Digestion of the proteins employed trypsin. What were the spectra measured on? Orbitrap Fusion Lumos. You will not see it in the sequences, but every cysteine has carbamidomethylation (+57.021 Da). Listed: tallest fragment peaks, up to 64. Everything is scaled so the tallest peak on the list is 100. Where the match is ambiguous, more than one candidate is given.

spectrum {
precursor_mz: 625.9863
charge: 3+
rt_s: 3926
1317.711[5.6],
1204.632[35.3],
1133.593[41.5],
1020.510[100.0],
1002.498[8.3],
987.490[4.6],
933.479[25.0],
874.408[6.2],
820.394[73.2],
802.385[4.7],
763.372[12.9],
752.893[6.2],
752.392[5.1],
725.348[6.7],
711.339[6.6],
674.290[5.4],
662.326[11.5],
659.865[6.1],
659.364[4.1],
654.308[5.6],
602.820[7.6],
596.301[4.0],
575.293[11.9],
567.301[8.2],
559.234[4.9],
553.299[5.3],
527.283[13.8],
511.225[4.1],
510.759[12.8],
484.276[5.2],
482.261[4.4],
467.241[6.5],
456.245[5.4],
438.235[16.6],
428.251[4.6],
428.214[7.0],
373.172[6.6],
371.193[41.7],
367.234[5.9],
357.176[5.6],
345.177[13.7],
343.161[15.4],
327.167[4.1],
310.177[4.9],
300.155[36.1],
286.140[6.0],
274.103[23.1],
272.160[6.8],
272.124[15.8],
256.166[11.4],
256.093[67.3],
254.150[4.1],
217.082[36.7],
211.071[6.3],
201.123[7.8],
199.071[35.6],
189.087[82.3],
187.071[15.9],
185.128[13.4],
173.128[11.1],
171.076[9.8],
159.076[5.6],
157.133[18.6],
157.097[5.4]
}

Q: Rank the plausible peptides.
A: DTGVDALAISIGTSHGAYK
Chance of being right: 0.99

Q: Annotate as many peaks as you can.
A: {"157.097": "int(GV)", "157.133": "int(AL-CO)", "159.076": "int(TG)", "173.128": "int(IS-CO)", "185.128": "int(AL)", "187.071": "int(DA)", "189.087": "a2", "199.071": "b2-H2O", "201.123": "int(IS)", "217.082": "b2", "254.150": "int(AIS-H2O)", "256.093": "b3-H2O", "256.166": "int(ALA)", "272.124": "int(GVD)", "272.160": "int(AIS)", "274.103": "b3", "286.140": "int(VDA)", "300.155": "int(DAL)", "310.177": "y2", "343.161": "int(GVDA)", "345.177": "a4", "371.193": "int(DALA)", "373.172": "b4", "438.235": "y4", "467.241": "y9++", "510.759": "y10++", "559.234": "b6", "567.301": "y11++", "575.293": "y5", "602.820": "y12++", "654.308": "b7-H2O", "659.364": "y13++", "659.865": "y13++ isotope", "662.326": "y6", "725.348": "b8-H2O", "752.392": "y15++", "752.893": "y15++ isotope", "763.372": "y7", "802.385": "y8-H2O", "820.394": "y8", "933.479": "y9", "1002.498": "y10-H2O", "1020.510": "y10", "1133.593": "y11", "1204.632": "y12", "1317.711": "y13"}

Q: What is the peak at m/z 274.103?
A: The ion observed at m/z 274.103 is b3. It represents the first 3 residues (DTG), charge 1+.

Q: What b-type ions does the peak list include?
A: b2, b3, b4 and b6.